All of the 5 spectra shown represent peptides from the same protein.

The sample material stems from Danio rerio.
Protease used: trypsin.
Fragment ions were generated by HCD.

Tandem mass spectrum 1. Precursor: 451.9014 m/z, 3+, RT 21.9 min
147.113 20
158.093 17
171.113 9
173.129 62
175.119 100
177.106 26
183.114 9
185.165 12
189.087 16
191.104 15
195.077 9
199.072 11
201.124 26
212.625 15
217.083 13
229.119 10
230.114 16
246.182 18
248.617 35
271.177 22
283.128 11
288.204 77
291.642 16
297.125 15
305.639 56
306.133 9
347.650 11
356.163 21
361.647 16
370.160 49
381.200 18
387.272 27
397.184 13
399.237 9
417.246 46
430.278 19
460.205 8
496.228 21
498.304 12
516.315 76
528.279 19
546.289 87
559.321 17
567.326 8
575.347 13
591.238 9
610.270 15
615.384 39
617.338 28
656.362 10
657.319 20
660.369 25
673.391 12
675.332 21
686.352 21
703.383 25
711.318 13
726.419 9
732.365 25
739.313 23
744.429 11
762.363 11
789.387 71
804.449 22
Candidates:
* RSHDNEVEVLR | 99%
Ion assignments:
- 175.119: y1 +R
- 288.204: y2 +L
- 387.272: y3 +V
- 516.315: y4 +E
- 615.384: y5 +V
- 744.429: y6 +E
- 381.200: b3 +RSH
- 191.104: b3²⁺
- 496.228: b4 +D
- 248.617: b4²⁺
- 610.270: b5 +N
- 305.639: b5²⁺
- 739.313: b6 +E
- 370.160: b6²⁺
- 158.093: y1-NH3
- 271.177: y2-NH3
- 498.304: y4-H2O
- 726.419: y6-H2O
- 297.125: b5-NH3²⁺
- 361.647: b6-NH3²⁺
- 711.318: a6
- 201.124: int EV-CO
- 229.119: int EV

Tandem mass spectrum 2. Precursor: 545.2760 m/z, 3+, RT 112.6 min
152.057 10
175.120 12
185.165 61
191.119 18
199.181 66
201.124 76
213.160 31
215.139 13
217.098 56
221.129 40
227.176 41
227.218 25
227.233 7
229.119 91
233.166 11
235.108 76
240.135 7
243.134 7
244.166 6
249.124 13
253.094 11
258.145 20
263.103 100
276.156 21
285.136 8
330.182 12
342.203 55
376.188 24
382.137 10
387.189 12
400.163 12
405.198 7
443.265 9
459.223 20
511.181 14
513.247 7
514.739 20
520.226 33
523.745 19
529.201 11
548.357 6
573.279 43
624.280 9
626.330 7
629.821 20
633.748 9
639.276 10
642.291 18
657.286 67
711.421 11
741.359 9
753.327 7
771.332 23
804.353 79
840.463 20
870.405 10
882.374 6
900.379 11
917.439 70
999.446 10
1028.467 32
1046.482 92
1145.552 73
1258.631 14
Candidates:
* FDLLVELFHDEEK | 99%
Ion assignments:
- 276.156: y2 +EK
- 405.198: y3 +E
- 520.226: y4 +D
- 657.286: y5 +H
- 804.353: y6 +F
- 917.439: y7 +L
- 459.223: y7²⁺
- 1046.482: y8 +E
- 523.745: y8²⁺
- 1145.552: y9 +V
- 573.279: y9²⁺
- 1258.631: y10 +L
- 629.821: y10²⁺
- 263.103: b2 +FD
- 376.188: b3 +L
- 258.145: y2-H2O
- 387.189: y3-H2O
- 639.276: y5-H2O
- 1028.467: y8-H2O
- 514.739: y8-H2O²⁺
- 235.108: a2
- 185.165: int LV-CO
- 199.181: int LL-CO
- 201.124: int DL-CO
- 213.160: int LV
- 215.139: int EL-CO
- 227.176: int LL
- 229.119: int DL
- 243.134: int EL
- 253.094: int HD
- 285.136: int FH
- 342.203: int DLL
- 382.137: int HDE
- 400.163: int FHD
- 511.181: int HDEE
- 513.247: int LFHD
- 529.201: int FHDE

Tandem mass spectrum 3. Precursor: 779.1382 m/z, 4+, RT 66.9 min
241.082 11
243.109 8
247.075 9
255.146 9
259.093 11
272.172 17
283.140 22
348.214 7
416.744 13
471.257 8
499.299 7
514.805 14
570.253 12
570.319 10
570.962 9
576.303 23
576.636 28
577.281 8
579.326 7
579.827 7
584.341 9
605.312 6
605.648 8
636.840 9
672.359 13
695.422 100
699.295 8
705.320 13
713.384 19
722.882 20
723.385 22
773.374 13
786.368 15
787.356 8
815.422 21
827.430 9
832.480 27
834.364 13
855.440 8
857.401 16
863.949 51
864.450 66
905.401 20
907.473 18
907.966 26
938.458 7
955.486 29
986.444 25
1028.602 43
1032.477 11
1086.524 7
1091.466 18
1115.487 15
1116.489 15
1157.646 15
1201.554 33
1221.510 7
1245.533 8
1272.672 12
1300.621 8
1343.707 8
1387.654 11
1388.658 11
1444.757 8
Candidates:
* KINDLEGGQMDVSPGQTADEPVHPVNIPR | 99%
Ion assignments:
- 272.172: y2 +PR
- 499.299: y4 +NI
- 695.422: y6 +PV
- 348.214: y6²⁺
- 832.480: y7 +H
- 416.744: y7²⁺
- 1028.602: y9 +PV
- 514.805: y9²⁺
- 1157.646: y10 +E
- 579.326: y10²⁺
- 1272.672: y11 +D
- 636.840: y11²⁺
- 1343.707: y12 +A
- 672.359: y12²⁺
- 1444.757: y13 +T
- 722.882: y13²⁺
- 815.422: y15²⁺ +GQ
- 863.949: y16²⁺ +P
- 576.303: y16³⁺
- 907.473: y17²⁺ +S
- 605.312: y17³⁺
- 471.257: b4
- 584.341: b5 +L
- 713.384: b6 +E
- 827.430: b8 +GG
- 955.486: b9 +Q
- 1086.524: b10 +M
- 1201.554: b11 +D
- 1300.621: b12 +V
- 1387.654: b13 +S
- 255.146: y2-NH3
- 570.319: y10-H2O²⁺
- 855.440: y16-NH3²⁺
- 938.458: b9-NH3
- 243.109: int GGQ
- 247.075: int MD
- 283.140: int PGQ
- 570.253: int PGQTAD
- 576.636: y16³⁺ isotope
- 579.827: y10²⁺ isotope
- 605.648: y17³⁺ isotope
- 723.385: y13²⁺ isotope
- 864.450: y16²⁺ isotope
- 1388.658: b13 isotope
Likely interfering peptide: ERIEEEAEEEGEAEEGGWEK [z=3] - y6 705.320, b6 786.368, y7 834.364, b7 857.401, y8 905.401, b8 986.444, y10 1091.466, b9 1115.487

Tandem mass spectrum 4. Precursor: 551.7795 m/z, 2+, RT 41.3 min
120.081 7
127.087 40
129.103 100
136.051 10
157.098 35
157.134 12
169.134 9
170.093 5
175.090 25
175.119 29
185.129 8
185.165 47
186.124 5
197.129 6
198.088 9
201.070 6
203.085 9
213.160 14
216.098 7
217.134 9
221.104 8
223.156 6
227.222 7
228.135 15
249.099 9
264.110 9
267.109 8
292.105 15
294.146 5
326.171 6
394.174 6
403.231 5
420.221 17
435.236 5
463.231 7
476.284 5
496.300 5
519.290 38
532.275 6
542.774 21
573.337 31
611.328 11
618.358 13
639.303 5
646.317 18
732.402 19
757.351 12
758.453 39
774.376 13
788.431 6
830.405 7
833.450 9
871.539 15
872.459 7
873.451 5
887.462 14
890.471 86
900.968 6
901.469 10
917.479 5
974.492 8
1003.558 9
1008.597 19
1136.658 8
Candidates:
* QSLQNELDR | 99%
Ion assignments:
- 175.119: y1 +R
- 403.231: y3 +LD
- 532.275: y4 +E
- 646.317: y5 +N
- 774.376: y6 +Q
- 887.462: y7 +L
- 974.492: y8 +S
- 216.098: b2 +QS
- 757.351: y6-NH3
- 198.088: b2-H2O
- 542.774: precursor-H2O²⁺

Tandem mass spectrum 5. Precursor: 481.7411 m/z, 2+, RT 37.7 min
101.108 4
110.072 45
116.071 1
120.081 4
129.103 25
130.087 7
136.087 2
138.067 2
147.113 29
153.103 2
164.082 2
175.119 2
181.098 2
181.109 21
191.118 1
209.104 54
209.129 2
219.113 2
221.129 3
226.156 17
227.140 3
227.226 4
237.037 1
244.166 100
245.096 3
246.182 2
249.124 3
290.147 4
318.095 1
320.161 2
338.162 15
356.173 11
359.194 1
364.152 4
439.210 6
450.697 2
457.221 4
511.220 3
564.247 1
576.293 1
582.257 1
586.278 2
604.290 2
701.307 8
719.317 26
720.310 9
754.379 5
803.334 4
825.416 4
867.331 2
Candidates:
* HAFTFDPK | 99%
Ion assignments:
- 147.113: y1 +K
- 244.166: y2 +P
- 359.194: y3 +D
- 754.379: y6 +FTF
- 825.416: y7 +A
- 209.104: b2 +HA
- 356.173: b3 +F
- 457.221: b4 +T
- 604.290: b5 +F
- 719.317: b6 +D
- 129.103: y1-H2O
- 130.087: y1-NH3
- 226.156: y2-H2O
- 227.140: y2-NH3
- 338.162: b3-H2O
- 439.210: b4-H2O
- 586.278: b5-H2O
- 701.307: b6-H2O
- 181.109: a2
- 576.293: a5
- 191.118: int AF-CO
- 219.113: int AF
- 221.129: int FT-CO
- 249.124: int FT
- 320.161: int AFT
- 364.152: int TFD
- 511.220: int FTFD
- 101.108: imm. K
- 110.072: imm. H
- 120.081: imm. F

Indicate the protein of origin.
Unconventional myosin-Va (myo5aa, A0AB32TCA0).